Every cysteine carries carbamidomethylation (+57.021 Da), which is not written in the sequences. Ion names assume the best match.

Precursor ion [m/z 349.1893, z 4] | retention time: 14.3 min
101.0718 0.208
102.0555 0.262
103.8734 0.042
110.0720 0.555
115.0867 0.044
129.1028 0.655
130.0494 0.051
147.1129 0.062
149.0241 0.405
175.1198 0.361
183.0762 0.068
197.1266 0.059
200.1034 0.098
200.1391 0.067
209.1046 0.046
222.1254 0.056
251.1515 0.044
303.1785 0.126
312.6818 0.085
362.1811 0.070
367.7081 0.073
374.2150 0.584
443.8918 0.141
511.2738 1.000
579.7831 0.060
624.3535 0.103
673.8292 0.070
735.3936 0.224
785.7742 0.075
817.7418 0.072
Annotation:
imm Q: 101.0718
imm E: 102.0555
imm H: 110.0720
y1: 175.1198
int AQ: 200.1034
b2: 200.1391
int HA: 209.1046
int LH: 251.1515
y2: 303.1785
y5^2+: 312.6818
y3: 374.2150
y4: 511.2738
y5: 624.3535
y6-17: 735.3936
Sequence: AKQNEAQLHAQR, 0.99
Modifications: none
Formula: C57H96N22O19
Share of listed intensity explained: 65%
Bonds covered: 6 of 11
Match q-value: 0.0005
From protein: Chromosome partition protein Smc (smc, A0A0B7GWL8)
Measured neutral mass: 1392.728 Da

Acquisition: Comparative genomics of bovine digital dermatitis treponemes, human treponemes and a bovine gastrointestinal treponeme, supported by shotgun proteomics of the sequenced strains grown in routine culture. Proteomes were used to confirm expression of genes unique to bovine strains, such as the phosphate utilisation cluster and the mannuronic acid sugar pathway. The sample was digested using trypsin. Mass spectrometer used: Q Exactive.